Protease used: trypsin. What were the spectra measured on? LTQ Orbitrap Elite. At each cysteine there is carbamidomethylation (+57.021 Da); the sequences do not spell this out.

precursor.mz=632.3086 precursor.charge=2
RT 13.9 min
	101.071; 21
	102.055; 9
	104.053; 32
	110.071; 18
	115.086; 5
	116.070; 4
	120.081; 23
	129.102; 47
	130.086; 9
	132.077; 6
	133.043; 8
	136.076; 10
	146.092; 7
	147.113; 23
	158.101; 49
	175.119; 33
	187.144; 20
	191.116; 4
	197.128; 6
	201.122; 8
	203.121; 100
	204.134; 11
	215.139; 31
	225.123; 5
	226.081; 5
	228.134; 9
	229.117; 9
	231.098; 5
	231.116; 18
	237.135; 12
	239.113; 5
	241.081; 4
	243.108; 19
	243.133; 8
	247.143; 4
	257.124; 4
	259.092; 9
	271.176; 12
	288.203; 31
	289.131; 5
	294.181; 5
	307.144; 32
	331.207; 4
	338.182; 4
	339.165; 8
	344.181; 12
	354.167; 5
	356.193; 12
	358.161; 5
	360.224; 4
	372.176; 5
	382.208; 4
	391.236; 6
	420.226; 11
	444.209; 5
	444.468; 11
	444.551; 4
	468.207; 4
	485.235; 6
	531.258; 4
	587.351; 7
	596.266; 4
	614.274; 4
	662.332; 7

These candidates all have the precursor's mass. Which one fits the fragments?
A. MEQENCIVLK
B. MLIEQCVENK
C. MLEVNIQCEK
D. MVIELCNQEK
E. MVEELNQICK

The answer is MVEELNQICK, option E.

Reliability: 0.98
Ions assigned:
- 101.071: imm Q
- 102.055: imm E
- 104.053: imm M
- 129.102: y1-H2O
- 130.086: y1-NH3
- 133.043: imm C(cam)
- 147.113: y1
- 203.121: a2
- 231.116: b2
- 289.131: y2-H2O
- 307.144: y2
- 354.167: int. EEL-H2O
- 356.193: int. LNQ
- 358.161: int. VEE
- 372.176: int. EEL
- 420.226: y3
- 485.235: int. ELNQ
- 531.258: y4-NH3
- 662.332: y5